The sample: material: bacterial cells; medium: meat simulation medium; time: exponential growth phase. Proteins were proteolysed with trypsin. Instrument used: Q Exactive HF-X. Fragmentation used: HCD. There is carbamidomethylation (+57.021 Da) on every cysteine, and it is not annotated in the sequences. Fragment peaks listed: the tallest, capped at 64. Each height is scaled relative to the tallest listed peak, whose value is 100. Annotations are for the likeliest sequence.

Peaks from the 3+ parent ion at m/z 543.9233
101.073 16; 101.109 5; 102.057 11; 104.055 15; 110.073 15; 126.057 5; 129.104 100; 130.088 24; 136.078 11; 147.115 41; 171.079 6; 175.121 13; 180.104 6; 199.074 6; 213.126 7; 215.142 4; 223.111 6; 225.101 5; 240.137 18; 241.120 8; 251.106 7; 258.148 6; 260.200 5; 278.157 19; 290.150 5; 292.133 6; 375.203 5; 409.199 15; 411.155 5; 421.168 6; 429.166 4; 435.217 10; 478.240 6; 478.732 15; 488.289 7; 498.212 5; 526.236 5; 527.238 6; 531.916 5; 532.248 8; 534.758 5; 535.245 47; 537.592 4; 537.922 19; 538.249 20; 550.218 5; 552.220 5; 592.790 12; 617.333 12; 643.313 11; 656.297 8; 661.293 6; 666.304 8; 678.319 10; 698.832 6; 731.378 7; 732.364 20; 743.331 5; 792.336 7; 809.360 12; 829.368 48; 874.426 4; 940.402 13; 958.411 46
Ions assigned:
175.121,y(1)
375.203,y(3)
488.289,y(4)
617.333,y(5)
732.364,y(6)
435.217,y(7)++
478.732,y(8)++
592.790,y(10)++
643.313,y(11)++
527.238,y(9)-H2O++
698.832,y(12)-H2O++
199.074,b(2)-NH3
429.166,b(4)-NH3
656.297,b(6)-H2O
743.331,b(7)-H2O
498.212,b(9)-H2O++
101.073,a(1)
537.922,p-H2O+++
538.249,p-NH3+++
102.057,imm E
110.073,imm H
ID: QSETLDSHN(deam)ELAER, very high, 98%
Mods: deamidation on N9; Formula: C65H104N20O29; Calculated monoisotopic mass: 1628.7278 Da; Error: +12.4 ppm; Intensity explained: 28%; Bond coverage: 9 of 13; Source protein: Large ribosomal subunit assembly factor BipA (typA, A0AAW9JUU0); Protein's organism: Carnobacterium maltaromaticum; Neutral mass: 1628.748 Da; Residues whose order the peaks leave open: Q1-E3, L5-D6, A12-E13